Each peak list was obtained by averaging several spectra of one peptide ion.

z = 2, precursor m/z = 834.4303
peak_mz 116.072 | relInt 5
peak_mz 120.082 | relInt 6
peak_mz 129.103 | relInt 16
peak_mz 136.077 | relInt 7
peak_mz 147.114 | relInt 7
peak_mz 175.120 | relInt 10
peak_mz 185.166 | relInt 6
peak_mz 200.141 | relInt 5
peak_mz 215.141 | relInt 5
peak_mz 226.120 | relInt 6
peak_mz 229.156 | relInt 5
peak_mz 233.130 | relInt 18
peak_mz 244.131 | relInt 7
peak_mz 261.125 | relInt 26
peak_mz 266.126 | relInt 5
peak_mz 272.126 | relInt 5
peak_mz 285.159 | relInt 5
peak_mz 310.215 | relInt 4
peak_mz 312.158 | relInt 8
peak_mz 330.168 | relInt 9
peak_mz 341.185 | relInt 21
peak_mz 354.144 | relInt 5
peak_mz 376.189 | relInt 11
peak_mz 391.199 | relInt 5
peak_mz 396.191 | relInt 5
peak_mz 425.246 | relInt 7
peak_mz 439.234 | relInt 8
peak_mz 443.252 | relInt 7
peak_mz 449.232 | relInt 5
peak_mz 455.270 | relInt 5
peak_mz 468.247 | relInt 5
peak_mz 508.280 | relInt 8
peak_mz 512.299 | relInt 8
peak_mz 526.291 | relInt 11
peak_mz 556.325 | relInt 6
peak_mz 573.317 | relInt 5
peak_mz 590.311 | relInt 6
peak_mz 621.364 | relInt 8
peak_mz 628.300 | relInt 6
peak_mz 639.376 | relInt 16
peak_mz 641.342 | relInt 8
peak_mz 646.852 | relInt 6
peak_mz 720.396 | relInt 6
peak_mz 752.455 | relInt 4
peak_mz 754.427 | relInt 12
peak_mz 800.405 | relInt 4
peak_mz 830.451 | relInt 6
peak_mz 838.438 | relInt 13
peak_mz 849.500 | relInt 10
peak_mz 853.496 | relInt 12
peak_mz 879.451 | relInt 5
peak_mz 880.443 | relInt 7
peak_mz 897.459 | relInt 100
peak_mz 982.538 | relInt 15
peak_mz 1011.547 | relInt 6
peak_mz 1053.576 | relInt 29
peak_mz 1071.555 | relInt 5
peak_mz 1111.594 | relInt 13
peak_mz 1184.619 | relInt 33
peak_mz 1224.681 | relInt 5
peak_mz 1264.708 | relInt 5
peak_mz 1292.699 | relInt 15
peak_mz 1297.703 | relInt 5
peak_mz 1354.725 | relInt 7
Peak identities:
| m/z | ion |
|---|---|
| 175.120 | y1 |
| 512.299 | y4 |
| 641.342 | y5 |
| 754.427 | y6 |
| 853.496 | y7 |
| 982.538 | y8 |
| 1053.576 | y9 |
| 1184.619 | y10 |
| 1297.703 | y11 |
| 1354.725 | y12 |
| 354.144 | b5-NH3 |
| 285.159 | NGL internal |
| 312.158 | LES-H2O internal |
| 330.168 | LES internal |
Likeliest peptide: GAANGLMAEVLESHIR
Confidence: firm, 99%
Chemical formula: C70H118N22O23S
Calculated monoisotopic mass: 1666.8461 Da
Protein match: Transcriptional repressor FrmR (frmR, P0AAP3)
Location: 47-62
Organism: Escherichia coli

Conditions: Sampled organism(s): Escherichia coli. Fragmented by HCD.